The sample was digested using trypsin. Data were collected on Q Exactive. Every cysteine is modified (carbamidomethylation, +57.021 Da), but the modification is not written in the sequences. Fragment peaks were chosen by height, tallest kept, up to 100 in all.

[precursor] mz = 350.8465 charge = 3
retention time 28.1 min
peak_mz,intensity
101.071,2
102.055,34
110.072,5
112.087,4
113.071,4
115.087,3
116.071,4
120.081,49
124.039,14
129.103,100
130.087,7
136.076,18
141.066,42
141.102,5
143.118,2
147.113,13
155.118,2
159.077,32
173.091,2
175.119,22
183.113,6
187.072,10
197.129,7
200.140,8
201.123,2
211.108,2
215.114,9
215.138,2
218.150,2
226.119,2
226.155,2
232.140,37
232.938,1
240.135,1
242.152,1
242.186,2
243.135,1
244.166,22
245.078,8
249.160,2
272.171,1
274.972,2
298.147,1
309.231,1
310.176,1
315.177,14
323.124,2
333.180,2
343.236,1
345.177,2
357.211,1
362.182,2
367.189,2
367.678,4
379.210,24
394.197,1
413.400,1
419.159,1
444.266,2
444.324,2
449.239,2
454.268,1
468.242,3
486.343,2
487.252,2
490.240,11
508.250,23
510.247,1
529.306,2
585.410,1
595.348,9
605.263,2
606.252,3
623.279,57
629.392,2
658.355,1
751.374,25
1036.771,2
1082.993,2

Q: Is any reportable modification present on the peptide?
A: Nope.

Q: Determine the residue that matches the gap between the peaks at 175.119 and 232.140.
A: The gap amounts to 57.021; the matching residue is glycine (G) at residue mass 57.021.

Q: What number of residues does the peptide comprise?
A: It has 9 residues.

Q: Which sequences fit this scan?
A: GEIKDEFGR
How sure: 99%

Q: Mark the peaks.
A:
623.279  y5
120.081  imm(F)
232.140  y2
102.055  imm(E)
159.077  a2
751.374  y6
379.210  y3
508.250  y4
175.119  y1
490.240  y4-18
187.072  b2
215.114  y2-17
245.078  internal-DE
367.678  y6-17^2
112.087  imm(R-17)
606.252  y5-17
215.138  internal-EI-28
362.182  y3-17
242.186  internal-IK
367.189  y6-18^2
605.263  y5-18
357.211  internal-IKD
243.135  internal-EI

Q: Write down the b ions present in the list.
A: b2.